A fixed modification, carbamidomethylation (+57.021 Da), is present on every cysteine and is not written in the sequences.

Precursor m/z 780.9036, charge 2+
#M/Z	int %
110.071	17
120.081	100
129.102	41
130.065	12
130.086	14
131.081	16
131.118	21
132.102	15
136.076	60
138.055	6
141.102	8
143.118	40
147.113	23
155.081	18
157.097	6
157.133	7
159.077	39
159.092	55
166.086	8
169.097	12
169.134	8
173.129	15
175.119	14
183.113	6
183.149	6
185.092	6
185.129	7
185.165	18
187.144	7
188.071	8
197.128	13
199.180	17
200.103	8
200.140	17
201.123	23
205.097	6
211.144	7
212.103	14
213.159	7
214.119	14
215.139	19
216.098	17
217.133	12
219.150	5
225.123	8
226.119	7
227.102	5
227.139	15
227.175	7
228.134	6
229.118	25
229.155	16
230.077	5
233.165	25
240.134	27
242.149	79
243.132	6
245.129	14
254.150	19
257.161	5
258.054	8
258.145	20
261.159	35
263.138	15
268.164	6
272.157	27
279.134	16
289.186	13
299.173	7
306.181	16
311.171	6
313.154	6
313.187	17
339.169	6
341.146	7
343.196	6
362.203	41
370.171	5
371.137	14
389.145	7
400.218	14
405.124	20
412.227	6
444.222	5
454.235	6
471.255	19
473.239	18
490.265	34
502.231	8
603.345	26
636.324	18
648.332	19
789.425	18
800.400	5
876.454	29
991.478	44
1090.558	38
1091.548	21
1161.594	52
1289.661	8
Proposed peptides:
#1 SALQAVDSWLQSQK | 99%
Modified residues: none
Formula: C68H109N19O23
Precursor mass error: -1.1 ppm
Cleavages seen: 11 of 13
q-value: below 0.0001
Protein match: Sulfhydryl oxidase (qsox1, B0UXN0)
Position in protein: 358-371
Taxon: Danio rerio
Order not shown by the fragments: S1-A2, S12-Q13
Fragment annotation:
- 147.113: y1 +K
- 362.203: y3 +SQ
- 490.265: y4 +Q
- 603.345: y5 +L
- 789.425: y6 +W
- 876.454: y7 +S
- 991.478: y8 +D
- 1090.558: y9 +V
- 1161.594: y10 +A
- 1289.661: y11 +Q
- 159.077: b2 +SA
- 272.157: b3 +L
- 400.218: b4 +Q
- 471.255: b5 +A
- 129.102: y1-H2O
- 130.086: y1-NH3
- 257.161: y2-H2O
- 258.145: y2-NH3
- 473.239: y4-NH3
- 636.324: y11-H2O 2+
- 254.150: b3-H2O
- 454.235: b5-NH3
- 131.081: a2
- 299.173: int QAV
- 313.187: int ALQ
- 371.137: int DSW-H2O
- 389.145: int DSW
- 502.231: int DSWL
- 159.092: imm W

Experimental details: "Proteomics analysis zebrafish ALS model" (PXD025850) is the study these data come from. This sample is of Danio rerio origin. Experimental condition: material: whole larvae; time: 6 days post fertilization. Proteins were cut into peptides with trypsin. Mass spectrometer used: Q Exactive.